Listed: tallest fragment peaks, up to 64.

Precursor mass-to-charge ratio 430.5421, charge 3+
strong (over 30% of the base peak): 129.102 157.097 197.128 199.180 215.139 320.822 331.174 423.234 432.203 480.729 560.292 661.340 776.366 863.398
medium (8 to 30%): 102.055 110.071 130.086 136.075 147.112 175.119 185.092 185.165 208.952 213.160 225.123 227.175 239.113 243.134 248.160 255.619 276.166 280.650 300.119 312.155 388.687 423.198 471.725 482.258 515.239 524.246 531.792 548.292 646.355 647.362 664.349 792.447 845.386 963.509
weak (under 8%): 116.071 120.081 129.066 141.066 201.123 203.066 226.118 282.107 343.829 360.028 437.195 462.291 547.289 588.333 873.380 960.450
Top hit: ELSPSDTHFTR
Probability: 0.99
Precursor mass error: -0.2 ppm
Explained intensity: 68%
Backbone bonds with an ion: 9 of 10
From protein: Fibronectin type III and SPRY domain-containing protein 2 (FSD2, A1L4K1)
Protein positions: 597-607
Species: Homo sapiens
Order not shown by the fragments: E1-L2
Peak assignments: a1 = 102.055, immonium H = 110.071, immonium F = 120.081, int SP-CO = 157.097, y1 = 175.119, int SP = 185.092, int LS = 201.123, int SD = 203.066, a2 = 215.139, b2-H2O = 225.123, int TH = 239.113, b2 = 243.134, y2 = 276.166, y4++ = 280.650, int PSD-H2O = 282.107, int PSD = 300.119, b3-H2O = 312.155, y8+++ = 320.822, y5++ = 331.174, y6++ = 388.687, y7-H2O++ = 423.198, y3 = 423.234, y7++ = 432.203, y8-H2O++ = 471.725, y8++ = 480.729, y9-H2O++ = 515.239, y9++ = 524.246, y4 = 560.292, y5 = 661.340, y6 = 776.366, y7-H2O = 845.386, y7 = 863.398, y8 = 960.450
Likely interfering peptide: LLVGNKSDLTTK/3 at m/z 430.25, with y1 = 147.112, b2 = 227.175, y2 = 248.160, y4 = 462.291, y6 = 664.349, y7 = 792.447, y9 = 963.509

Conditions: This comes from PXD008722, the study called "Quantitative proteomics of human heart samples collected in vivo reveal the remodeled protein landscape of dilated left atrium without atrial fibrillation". Biological source: Homo sapiens. Conditions of this sample: material: right atrium biopsy; clinical group: mitral valve regurgitation; fraction: 8. The sample was digested using trypsin. The instrument was Q Exactive, and the fragmentation method was HCD.